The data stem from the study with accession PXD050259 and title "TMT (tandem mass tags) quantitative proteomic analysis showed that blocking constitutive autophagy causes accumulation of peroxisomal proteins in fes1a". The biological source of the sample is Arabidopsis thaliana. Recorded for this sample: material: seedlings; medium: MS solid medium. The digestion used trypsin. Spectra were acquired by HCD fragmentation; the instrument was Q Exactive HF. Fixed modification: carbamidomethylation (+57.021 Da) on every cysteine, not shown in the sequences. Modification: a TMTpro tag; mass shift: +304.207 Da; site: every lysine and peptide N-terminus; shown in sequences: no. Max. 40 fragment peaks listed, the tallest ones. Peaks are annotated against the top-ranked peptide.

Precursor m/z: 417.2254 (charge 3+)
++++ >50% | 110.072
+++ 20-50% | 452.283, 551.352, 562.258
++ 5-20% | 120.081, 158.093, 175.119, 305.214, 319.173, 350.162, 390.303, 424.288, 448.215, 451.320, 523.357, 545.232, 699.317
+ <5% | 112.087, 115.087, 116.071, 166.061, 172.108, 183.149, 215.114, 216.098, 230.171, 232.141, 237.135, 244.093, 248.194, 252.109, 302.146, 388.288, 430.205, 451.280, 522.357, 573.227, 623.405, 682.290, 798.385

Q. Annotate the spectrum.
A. 110.072 imm. H; 112.087 imm. R-NH3; 120.081 imm. F; 158.093 y1-NH3; 175.119 y1; 215.114 y2-NH3; 216.098 y4-NH3²⁺; 232.141 y2; 237.135 int VH; 244.093 int NE; 252.109 int HN; 302.146 y3-NH3; 305.214 cleaved tag; 319.173 y3; 350.162 y6²⁺; 424.288 a1; 430.205 y4-H2O; 448.215 y4; 452.283 b1; 523.357 a2; 545.232 y5-NH3; 551.352 b2; 562.258 y5; 682.290 y6-NH3; 699.317 y6; 798.385 y7

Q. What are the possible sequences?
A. FVHNESGR
Probability correct: 0.99